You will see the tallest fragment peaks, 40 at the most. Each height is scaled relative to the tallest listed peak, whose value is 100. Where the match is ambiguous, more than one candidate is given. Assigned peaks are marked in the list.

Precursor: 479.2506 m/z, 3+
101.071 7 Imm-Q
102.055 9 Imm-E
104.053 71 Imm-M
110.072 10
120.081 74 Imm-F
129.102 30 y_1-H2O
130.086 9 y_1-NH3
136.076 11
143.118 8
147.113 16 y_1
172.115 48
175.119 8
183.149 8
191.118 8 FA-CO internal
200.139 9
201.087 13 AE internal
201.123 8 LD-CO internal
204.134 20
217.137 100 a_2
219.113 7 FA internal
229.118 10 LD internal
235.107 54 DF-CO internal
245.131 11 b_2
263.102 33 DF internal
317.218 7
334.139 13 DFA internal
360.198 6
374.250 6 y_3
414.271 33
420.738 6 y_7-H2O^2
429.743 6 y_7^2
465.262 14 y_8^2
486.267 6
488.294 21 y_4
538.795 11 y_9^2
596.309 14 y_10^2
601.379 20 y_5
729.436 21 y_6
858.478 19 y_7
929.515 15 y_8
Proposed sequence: MLDFAEQLNARK
Est. probability: 99%
Modified residues: none | Elemental formula: C62H102N18O19S | Calculated mass: 1434.7289 Da | Precursor mass error: +0.7 ppm | Bond coverage: 9 of 11 | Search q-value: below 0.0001 | Protein match: Quinolinate synthase (nadA, B6EGK6) | Protein's organism: Aliivibrio salmonicida | Observed mass: 1434.730 Da

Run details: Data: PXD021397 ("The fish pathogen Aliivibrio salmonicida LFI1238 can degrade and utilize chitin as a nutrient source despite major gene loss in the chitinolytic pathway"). The sample was obtained from Aliivibrio salmonicida LFI1238. The sample: strain: LFI1238; medium: minimal medium with 1% beta-chitin as sole carbon source; time: mid-exponential phase. The digest was prepared with trypsin. Instrument: Q Exactive; fragmentation: HCD.